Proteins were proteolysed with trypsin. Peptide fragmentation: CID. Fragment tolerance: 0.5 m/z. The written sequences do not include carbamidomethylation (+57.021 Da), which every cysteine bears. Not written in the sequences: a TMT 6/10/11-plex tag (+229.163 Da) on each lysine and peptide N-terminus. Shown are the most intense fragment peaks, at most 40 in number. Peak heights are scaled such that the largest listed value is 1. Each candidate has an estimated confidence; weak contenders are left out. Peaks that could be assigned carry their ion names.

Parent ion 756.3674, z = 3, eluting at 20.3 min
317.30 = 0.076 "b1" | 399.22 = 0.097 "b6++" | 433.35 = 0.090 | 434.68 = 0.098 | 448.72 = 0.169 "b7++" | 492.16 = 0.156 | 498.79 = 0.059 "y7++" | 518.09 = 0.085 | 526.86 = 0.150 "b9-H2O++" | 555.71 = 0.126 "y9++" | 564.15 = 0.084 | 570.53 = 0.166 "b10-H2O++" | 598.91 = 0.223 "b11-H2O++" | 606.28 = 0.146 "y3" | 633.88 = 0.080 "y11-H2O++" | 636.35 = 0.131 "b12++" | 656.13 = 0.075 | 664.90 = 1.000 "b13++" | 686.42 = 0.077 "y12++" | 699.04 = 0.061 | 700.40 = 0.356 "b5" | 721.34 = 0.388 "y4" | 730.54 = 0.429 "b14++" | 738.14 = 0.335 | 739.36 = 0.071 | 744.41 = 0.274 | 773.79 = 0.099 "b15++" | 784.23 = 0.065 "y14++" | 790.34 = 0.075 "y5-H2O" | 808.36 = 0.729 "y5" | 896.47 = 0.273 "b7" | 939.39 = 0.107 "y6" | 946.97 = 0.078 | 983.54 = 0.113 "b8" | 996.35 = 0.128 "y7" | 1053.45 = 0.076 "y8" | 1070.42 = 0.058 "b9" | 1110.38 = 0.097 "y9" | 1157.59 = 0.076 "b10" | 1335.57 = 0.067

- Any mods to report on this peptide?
  None to report.

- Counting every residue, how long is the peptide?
  Its length is 19 residues.

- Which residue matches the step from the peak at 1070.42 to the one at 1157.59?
  Subtraction gives 87.17, which matches the residue mass of serine (S) (87.03).

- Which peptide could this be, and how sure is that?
    SPATNPVSSSGGGMSDDDK: 0.99

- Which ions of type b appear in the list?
  b1, b5, b6, b7, b8, b9, b10, b12, b13, b14 and b15.

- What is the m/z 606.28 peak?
  m/z 606.28 is due to y3, that is, the last 3 residues (DDK), charge 1+.